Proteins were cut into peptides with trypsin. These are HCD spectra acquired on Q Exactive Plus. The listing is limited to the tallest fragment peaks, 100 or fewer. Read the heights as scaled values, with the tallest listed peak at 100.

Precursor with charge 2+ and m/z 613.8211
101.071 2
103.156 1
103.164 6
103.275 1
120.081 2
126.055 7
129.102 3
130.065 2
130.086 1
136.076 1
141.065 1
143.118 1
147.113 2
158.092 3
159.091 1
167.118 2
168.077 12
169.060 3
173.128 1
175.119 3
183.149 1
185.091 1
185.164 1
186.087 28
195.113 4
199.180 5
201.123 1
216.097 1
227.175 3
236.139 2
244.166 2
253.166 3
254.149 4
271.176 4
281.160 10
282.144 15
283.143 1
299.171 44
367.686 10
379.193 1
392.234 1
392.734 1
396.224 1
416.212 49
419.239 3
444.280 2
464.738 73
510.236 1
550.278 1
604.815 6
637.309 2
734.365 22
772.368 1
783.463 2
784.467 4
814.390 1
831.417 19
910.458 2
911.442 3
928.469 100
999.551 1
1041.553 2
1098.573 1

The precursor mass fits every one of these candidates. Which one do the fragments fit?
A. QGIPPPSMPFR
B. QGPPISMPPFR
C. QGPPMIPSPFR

Option: A; peptide: QGIPPPSMPFR. Series b and y, matched ions: 15 for A, 8 for B and 6 for C.

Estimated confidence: very high, 99%
Annotation: 175.119 -> y1; 419.239 -> y3; 550.278 -> y4; 637.309 -> y5; 734.365 -> y6; 367.686 -> y6++; 831.417 -> y7; 416.212 -> y7++; 928.469 -> y8; 464.738 -> y8++; 1041.553 -> y9; 1098.573 -> y10; 186.087 -> b2; 299.171 -> b3; 396.224 -> b4; 814.390 -> y7-NH3; 910.458 -> y8-H2O; 911.442 -> y8-NH3; 168.077 -> b2-H2O; 169.060 -> b2-NH3; 281.160 -> b3-H2O; 282.144 -> b3-NH3; 379.193 -> b4-NH3; 101.071 -> a1; 158.092 -> a2; 271.176 -> a3; 604.815 -> precursor-H2O++; 167.118 -> internal PP-CO; 185.091 -> internal PS; 195.113 -> internal PP; 510.236 -> internal PPPSM; 120.081 -> immonium F